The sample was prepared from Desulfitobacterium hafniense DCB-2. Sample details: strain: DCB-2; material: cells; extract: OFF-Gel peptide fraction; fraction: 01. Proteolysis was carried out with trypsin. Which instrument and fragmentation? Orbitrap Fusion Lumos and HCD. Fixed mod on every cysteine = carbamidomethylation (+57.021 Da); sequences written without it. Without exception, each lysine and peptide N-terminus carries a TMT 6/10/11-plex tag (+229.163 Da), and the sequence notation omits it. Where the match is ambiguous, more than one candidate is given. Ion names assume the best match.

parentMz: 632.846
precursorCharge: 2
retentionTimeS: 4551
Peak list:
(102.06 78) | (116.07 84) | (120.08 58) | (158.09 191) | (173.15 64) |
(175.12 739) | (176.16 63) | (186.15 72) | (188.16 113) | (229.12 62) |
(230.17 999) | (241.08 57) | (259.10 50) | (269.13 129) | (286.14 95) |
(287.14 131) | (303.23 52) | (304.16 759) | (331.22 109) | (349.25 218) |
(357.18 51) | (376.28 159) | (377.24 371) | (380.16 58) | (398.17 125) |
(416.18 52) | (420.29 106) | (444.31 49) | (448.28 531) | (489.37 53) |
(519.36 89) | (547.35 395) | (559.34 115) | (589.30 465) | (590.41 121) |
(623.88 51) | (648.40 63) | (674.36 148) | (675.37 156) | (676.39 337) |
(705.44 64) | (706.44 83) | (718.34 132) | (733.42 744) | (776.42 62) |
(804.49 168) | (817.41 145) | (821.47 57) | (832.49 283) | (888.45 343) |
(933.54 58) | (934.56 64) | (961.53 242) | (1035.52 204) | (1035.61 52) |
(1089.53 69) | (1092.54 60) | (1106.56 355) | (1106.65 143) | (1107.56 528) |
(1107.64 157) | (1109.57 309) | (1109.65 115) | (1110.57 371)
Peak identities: {"y1": 175.12, "y2": 304.16, "y5": 589.30, "y6": 718.34, "y7": 817.41, "y8": 888.45, "b1": 377.24, "b2": 448.28, "b3": 547.35, "b4": 676.39, "b5": 733.42, "b6": 832.49, "b7": 961.53, "y1-NH3": 158.09, "y2-NH3": 287.14, "y3-NH3": 416.18, "a1": 349.25, "a2": 420.29, "a3": 519.36, "a4": 648.40, "a6": 804.49, "a7": 933.54, "int. VE": 229.12, "int. EE-H2O": 241.08, "int. EE": 259.10, "int. VEG": 286.14, "int. AVEG": 357.18, "imm E": 102.06, "imm F": 120.08, "whole tag": 230.17}
Peptide matches:
1. FAVEGVEER | near certain
Share of listed intensity explained: 64%
Organism: Desulfitobacterium hafniense
Observed mass: 1263.677 Da
Residues whose order the peaks leave open: none